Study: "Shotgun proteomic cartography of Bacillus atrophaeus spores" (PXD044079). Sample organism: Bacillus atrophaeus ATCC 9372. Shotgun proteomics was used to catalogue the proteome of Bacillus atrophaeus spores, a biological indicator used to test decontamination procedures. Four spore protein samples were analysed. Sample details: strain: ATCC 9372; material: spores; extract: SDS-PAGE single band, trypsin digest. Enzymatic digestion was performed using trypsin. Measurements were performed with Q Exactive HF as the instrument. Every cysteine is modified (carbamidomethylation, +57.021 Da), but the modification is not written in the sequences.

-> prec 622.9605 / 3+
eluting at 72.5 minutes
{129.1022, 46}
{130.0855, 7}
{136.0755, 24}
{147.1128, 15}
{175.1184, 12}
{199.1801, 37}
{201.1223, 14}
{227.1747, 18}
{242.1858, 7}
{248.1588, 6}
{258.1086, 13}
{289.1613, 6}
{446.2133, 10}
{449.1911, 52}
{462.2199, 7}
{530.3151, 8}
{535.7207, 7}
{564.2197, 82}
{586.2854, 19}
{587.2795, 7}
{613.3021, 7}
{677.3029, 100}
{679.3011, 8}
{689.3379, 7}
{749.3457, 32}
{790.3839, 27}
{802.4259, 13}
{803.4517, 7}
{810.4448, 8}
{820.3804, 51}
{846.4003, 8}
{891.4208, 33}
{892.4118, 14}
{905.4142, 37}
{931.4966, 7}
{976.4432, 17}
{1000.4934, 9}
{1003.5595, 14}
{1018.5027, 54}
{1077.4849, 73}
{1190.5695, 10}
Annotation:
m/z 136.0755: imm Y
m/z 175.1184: y1
m/z 199.1801: internal-II-CO
m/z 227.1747: internal-II
m/z 258.1086: internal-GAE
m/z 289.1613: y3
m/z 446.2133: b9(2+)
m/z 449.1911: y4
m/z 564.2197: y5
m/z 586.2854: b6
m/z 587.2795: b12-NH3(2+)
m/z 677.3029: y6
m/z 749.3457: b7
m/z 790.3839: y7
m/z 820.3804: b8
m/z 891.4208: b9
m/z 905.4142: y8
m/z 976.4432: y9
m/z 1077.4849: b11
m/z 1190.5695: b12
Best hit: KGAEAEYAAADIIDCGGR (99%)
Calculated monoisotopic mass: 1865.8578 Da
Precursor mass error: +1.0 ppm
Explained intensity: 71%
Bond coverage: 11 of 17
Protein match: Imidazolonepropionase (hutI, A0ABN3ZFY3)
Taxon: Bacillus atrophaeus
Precursor neutral mass: 1865.860 Da